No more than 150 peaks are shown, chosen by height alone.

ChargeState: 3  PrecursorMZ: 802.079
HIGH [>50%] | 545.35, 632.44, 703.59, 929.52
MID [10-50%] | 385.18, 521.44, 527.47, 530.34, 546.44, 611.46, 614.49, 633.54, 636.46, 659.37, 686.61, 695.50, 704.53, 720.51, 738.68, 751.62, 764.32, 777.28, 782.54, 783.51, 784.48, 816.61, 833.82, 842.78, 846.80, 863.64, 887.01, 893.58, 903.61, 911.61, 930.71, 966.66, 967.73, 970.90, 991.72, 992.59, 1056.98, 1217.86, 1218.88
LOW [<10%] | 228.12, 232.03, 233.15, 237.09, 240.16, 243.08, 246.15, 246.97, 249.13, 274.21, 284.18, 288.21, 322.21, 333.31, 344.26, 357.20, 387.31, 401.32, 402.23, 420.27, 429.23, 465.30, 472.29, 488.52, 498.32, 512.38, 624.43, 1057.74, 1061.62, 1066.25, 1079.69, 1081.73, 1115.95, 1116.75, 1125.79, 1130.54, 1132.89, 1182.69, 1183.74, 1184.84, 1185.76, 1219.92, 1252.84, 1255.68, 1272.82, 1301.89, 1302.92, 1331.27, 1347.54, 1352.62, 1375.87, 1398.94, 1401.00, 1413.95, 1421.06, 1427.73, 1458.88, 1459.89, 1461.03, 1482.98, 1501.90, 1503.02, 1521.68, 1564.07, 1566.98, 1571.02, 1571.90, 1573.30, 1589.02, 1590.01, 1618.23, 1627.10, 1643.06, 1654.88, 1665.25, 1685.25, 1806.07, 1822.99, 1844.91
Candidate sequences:
* ELGFTFSFPVM(+15.99)QTSIASGTLVR (0.99)
Calculated monoisotopic mass: 2403.2144 Da; Matched intensity: 51%; Backbone bonds with an ion: 15 of 21; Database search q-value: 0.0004; Order not shown by the fragments: E1-L2, G3-F6, P9-V10, Q12-T13
Identified fragments:
274.21 → y2
387.31 → y3
429.23 → b4-H2O
488.52 → y4
527.47 → y5-H2O
530.34 → b5-H2O
545.35 → y5
546.44 → y5 M+1
614.49 → y6-H2O
632.44 → y6
633.54 → y6 M+1
695.50 → b6
703.59 → y7
704.53 → y7 M+1
738.68 → y14++
751.62 → b13++
782.54 → b7
816.61 → y8
842.78 → b15-H2O++
887.01 → b16++
903.61 → y9
911.61 → b8-H2O
929.52 → b8
1066.25 → b20++
1081.73 → y20++
1115.95 → b21++
1125.79 → b10
1272.82 → b11

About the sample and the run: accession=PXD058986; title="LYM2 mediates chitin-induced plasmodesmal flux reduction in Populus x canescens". Sample organism: Populus tremula x Populus alba. Cleavage enzyme: trypsin. The instrument in this experiment was LTQ Orbitrap Velos. Low-resolution MS/MS; allow 0.5 m/z on fragment masses.